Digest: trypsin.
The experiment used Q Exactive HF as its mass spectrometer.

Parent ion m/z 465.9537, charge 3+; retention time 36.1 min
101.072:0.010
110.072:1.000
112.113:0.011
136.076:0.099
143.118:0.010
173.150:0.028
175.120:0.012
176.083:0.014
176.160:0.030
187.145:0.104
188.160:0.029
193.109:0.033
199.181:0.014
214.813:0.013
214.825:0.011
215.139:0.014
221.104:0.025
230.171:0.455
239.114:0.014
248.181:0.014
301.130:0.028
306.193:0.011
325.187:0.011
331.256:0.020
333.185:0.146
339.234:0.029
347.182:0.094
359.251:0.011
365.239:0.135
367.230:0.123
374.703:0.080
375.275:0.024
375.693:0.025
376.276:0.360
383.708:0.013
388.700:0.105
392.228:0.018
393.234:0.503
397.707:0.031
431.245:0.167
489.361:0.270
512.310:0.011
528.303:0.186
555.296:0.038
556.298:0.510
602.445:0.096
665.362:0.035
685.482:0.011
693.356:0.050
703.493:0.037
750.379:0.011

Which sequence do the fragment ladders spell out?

Precursor m/z 465.9537 at 3+ works out to 1394.839 Da neutral mass.

Stepping through the y ions from the C-terminus, beginning from water plus a proton (19.018):
y1 376.276: +357.258 = K(+229.16)
y2 489.361: +113.085 = L/I
y3 602.445: +113.084 = L/I
y4 703.493: +101.048 = T
Gap between the last y ion and the whole peptide (MH+): 692.35 = a stretch that the mass alone does not identify

b series, read from the N-terminus, starting from a proton (1.007):
b1 393.234: +392.227 = Y with the terminal +229.16
b2 556.298: +163.064 = Y
b3 693.356: +137.058 = H

Sequence matched: (tmt)-YYHTLIK(tmt) (theoretical mass 1394.833 Da). The masses do not tell L from I, so that choice is not read from the ladders.

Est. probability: 0.99
Ions assigned:
m/z 110.072: imm. H
m/z 136.076: imm. Y
m/z 187.145: internal-TL-CO
m/z 215.139: internal-TL
m/z 221.104: internal-HT-H2O
m/z 230.171: whole tag
m/z 239.114: internal-HT
m/z 301.130: internal-YH
m/z 347.182: b3^2
m/z 359.251: y1-NH3
m/z 365.239: a1
m/z 376.276: y1
m/z 388.700: b4-H2O^2
m/z 393.234: b1
m/z 397.707: b4^2
m/z 489.361: y2
m/z 528.303: a2
m/z 556.298: b2
m/z 602.445: y3
m/z 665.362: a3
m/z 685.482: y4-H2O
m/z 693.356: b3
m/z 703.493: y4